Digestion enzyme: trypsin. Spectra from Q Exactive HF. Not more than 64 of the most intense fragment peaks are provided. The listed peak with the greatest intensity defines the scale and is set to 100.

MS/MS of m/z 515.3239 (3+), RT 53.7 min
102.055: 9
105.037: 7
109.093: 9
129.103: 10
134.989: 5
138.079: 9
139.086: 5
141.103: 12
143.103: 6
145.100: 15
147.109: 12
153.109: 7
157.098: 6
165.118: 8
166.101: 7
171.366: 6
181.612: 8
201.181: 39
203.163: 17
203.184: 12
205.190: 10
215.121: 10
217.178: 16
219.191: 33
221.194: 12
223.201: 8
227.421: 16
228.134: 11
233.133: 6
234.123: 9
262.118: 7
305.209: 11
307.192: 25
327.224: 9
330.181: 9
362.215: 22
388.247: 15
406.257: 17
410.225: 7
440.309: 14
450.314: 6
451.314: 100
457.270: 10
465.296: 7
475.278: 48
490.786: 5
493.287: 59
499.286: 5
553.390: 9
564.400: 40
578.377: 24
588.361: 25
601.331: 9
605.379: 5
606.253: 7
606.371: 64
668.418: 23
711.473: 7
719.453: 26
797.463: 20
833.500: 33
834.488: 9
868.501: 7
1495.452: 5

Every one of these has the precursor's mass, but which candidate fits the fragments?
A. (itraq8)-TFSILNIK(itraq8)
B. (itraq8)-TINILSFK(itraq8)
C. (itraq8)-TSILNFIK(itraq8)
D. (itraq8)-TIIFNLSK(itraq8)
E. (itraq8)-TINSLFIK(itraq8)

Option C, (itraq8)-TSILNFIK(itraq8).

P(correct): 99%
Marked peaks: y1 (451.314); b3 (606.371); b2 (493.287); b2-18 (475.278); y2 (564.400); b5 (833.500); b4 (719.453); b3-18 (588.361); a3 (578.377); b1 (406.257); internal-LN (228.134); whole tag (305.209); internal-NF-28 (234.123); y3 (711.473); internal-NF (262.118); a2 (465.296)